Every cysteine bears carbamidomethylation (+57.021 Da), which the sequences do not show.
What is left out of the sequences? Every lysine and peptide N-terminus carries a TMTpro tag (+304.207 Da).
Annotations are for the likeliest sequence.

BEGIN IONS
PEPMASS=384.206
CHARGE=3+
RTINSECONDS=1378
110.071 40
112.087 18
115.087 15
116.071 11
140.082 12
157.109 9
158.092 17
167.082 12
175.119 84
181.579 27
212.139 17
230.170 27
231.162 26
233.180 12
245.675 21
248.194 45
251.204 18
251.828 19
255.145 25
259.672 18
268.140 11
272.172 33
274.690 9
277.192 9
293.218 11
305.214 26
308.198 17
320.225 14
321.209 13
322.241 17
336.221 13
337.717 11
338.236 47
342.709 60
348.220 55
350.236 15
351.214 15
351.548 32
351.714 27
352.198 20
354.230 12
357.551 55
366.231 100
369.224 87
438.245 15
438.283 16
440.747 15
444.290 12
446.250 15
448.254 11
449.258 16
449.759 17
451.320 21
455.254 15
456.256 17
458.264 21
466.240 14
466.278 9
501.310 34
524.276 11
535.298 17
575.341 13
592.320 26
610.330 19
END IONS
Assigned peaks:
175.119 → y1
272.172 → y2
369.224 → y3
231.162 → b1^2
259.672 → b2^2
308.198 → b3^2
157.109 → y1-H2O
158.092 → y1-NH3
255.145 → y2-NH3
351.214 → y3-H2O
352.198 → y3-NH3
438.245 → y4-H3PO4
535.298 → y5-H3PO4
592.320 → y6-H3PO4
501.310 → b2-NH3
342.709 → b4-H3PO4^2
351.548 → precursor-H3PO4^3
112.087 → imm. R-NH3
305.214 → intact tag
Best hit: RGPS[Phospho]PPR - 99%
Mods: phosphorylation on S4
Formula: C40[13C]7H81N14[15N]2O15P
Monoisotopic mass: 1149.5980 Da
Matched intensity: 38%
Measured neutral mass: 1149.596 Da

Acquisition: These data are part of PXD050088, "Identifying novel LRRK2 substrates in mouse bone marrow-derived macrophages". Source species: Mus musculus. Sample details: material: bone marrow-derived macrophages. Peptides were generated by digestion with trypsin. Data were collected with HCD fragmentation on Orbitrap Eclipse.